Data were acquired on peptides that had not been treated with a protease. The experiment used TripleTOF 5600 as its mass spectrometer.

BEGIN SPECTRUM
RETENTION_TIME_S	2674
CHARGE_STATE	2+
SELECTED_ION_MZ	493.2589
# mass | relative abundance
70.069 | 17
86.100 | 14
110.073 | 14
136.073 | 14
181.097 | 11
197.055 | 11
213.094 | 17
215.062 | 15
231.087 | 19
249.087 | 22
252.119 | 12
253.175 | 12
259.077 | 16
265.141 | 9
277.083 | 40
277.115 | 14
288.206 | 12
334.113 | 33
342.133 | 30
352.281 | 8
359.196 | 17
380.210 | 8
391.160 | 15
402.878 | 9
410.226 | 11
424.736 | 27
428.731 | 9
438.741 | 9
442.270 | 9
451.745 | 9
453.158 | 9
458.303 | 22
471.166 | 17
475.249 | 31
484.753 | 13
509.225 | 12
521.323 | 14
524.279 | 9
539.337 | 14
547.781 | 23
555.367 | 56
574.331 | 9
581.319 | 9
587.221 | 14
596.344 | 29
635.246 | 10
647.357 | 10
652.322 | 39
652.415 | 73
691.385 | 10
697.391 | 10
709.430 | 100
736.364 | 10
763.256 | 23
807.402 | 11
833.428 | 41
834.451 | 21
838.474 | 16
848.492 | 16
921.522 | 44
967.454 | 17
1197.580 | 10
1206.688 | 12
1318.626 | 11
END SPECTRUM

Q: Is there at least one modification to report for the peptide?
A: Yes, it carries oxidation on M1.

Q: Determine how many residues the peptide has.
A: Residues: 9.

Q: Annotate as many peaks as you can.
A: y2 +RL at 288.206 | y4 +GL at 458.303 | y5 +P at 555.367 | y6 +P at 652.415 | y7 +G at 709.430 | y8 +E at 838.474 | b2 +M[Oxidation]E at 277.083 | b3 +G at 334.113 | b2-18 at 259.077 | a2 at 249.087 | parent-17^2 at 484.753

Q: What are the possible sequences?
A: M[Oxidation]EGPPGLRL
Assignment confidence: confident, 99%

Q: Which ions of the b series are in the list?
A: b2 and b3.

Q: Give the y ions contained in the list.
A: y2, y4, y5, y6, y7 and y8.

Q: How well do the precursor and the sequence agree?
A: Theoretical m/z = 493.2604, thus error = -3.0 ppm.

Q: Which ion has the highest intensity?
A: The ion y7 accounts for m/z 709.430: the last 7 residues (GPPGLRL), charge 1+.